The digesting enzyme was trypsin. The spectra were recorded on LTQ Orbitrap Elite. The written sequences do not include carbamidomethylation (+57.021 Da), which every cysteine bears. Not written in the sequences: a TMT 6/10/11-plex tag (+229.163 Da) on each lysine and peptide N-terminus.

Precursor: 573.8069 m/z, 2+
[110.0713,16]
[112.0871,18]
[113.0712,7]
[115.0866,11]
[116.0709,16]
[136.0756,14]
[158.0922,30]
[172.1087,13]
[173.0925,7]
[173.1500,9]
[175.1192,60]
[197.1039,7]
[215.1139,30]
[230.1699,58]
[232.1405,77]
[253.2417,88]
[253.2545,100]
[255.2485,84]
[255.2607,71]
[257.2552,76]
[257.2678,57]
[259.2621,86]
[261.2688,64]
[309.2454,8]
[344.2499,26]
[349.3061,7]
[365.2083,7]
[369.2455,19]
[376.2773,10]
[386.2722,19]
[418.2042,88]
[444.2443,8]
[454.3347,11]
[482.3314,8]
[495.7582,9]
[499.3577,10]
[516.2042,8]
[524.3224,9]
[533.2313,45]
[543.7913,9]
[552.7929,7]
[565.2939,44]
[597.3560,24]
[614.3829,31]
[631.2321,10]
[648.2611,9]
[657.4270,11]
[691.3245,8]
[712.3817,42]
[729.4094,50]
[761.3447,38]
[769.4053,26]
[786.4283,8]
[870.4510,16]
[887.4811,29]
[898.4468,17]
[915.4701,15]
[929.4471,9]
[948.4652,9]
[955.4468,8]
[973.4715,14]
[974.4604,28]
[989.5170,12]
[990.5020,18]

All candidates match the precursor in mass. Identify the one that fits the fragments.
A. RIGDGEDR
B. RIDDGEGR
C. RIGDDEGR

B fits best. Series b and y, matched ions: 5 for A, 13 for B and 8 for C.

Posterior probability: 99%
Labelled peaks: 112.09 [Imm-R-NH3], 158.09 [y1-NH3], 175.12 [y1], 215.11 [y2-NH3], 230.17 [cleaved tag], 232.14 [y2], 365.21 [b4(2+)], 386.27 [b1], 418.20 [y4], 482.33 [b2-NH3], 499.36 [b2], 516.20 [y5-NH3], 533.23 [y5], 565.29 [precursor-NH3(2+)], 597.36 [b3-NH3], 614.38 [b3], 631.23 [y6-NH3], 648.26 [y6], 712.38 [b4-NH3], 729.41 [b4], 761.34 [y7], 769.41 [b5-NH3], 786.43 [b5], 887.48 [a6], 898.45 [b6-NH3], 915.47 [b6]